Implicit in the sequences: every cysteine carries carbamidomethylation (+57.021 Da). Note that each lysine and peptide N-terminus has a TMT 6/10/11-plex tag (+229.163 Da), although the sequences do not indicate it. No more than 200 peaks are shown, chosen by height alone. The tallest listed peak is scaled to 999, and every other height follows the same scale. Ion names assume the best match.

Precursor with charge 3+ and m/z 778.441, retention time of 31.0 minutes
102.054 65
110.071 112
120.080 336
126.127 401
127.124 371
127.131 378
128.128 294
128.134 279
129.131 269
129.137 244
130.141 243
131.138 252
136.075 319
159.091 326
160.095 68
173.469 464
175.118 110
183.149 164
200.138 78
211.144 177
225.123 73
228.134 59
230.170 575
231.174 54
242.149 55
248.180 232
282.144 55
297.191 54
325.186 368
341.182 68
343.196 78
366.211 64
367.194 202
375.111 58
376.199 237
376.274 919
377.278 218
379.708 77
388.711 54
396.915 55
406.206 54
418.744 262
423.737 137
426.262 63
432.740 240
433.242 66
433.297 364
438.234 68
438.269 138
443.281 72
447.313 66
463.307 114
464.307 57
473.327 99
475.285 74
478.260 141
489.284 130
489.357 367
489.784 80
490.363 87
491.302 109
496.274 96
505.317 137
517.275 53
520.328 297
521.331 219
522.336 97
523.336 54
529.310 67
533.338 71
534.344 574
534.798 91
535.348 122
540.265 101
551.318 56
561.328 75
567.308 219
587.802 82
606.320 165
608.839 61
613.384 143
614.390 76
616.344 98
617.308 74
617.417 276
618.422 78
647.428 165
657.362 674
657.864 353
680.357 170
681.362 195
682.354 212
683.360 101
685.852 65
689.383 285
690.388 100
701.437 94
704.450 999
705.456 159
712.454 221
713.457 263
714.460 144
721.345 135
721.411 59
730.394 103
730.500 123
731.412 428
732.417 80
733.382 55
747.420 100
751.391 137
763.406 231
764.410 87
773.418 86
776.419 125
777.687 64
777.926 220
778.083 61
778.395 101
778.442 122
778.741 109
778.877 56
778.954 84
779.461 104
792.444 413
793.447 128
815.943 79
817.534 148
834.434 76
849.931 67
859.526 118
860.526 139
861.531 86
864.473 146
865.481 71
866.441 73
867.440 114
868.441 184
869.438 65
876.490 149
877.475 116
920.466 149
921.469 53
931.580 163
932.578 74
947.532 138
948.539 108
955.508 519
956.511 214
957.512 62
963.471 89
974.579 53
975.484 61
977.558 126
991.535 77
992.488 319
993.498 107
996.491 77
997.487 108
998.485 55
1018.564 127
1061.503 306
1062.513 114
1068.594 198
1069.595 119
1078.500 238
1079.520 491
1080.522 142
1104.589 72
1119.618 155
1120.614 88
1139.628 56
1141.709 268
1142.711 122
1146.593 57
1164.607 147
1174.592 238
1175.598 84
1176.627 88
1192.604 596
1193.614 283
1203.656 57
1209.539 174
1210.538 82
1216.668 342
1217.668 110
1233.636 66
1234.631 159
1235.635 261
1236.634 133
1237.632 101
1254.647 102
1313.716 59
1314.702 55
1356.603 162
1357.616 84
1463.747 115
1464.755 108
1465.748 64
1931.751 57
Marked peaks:
* 126.127 = reporter ion
* 127.124 = reporter ion
* 127.131 = reporter ion
* 128.128 = reporter ion
* 128.134 = reporter ion
* 129.131 = reporter ion
* 129.137 = reporter ion
* 130.141 = reporter ion
* 131.138 = reporter ion
* 230.170 = intact tag
* 231.174 = intact tag+i
* 325.186 = int(PLN)
* 376.274 = y1
* 377.278 = y1+i
* 433.297 = y2
* 438.269 = int(LPLN)
* 533.338 = a3
* 534.344 = y3
* 535.348 = y3+i
* 561.328 = b3
* 647.428 = y4
* 689.383 = b4
* 690.388 = b4+i
* 704.450 = y5
* 705.456 = y5+i
* 776.419 = b5
* 778.442 = prec(3+)
* 817.534 = y6
* 931.580 = y7
* 932.578 = y7+i
* 992.488 = b7
* 993.498 = b7+i
* 1061.503 = b8-H2O
* 1062.513 = b8-H2O+i
* 1079.520 = b8
* 1080.522 = b8+i
* 1141.709 = y9
* 1142.711 = y9+i
* 1164.607 = a9
* 1174.592 = b9-H2O
* 1175.598 = b9-H2O+i
* 1192.604 = b9
* 1193.614 = b9+i
Top hit: SMLQSTDSLPLNIGITGK
Probability: 99%
Modified residues: only the fixed ones; Formula: C96[13C]8H179N23[15N]2O32S; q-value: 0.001; Protein's organism: Chaetomium thermophilum; Neutral mass: 2332.301 Da; Residues whose order the peaks leave open: S1-L3, T6-D7, P10-L11

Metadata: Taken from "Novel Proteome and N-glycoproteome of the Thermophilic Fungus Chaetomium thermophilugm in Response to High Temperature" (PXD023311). Sample from Thermochaetoides thermophila. Experimental condition: strain: CGMCC 3.17990; material: mycelium; medium: CCM medium; time: 3 days growth; temperature: 30, 50 and 55 °C mixed in one TMT set; fraction: 1. Cleavage enzyme: trypsin. The measurements used Q Exactive Plus as the mass spectrometer and HCD for fragmentation.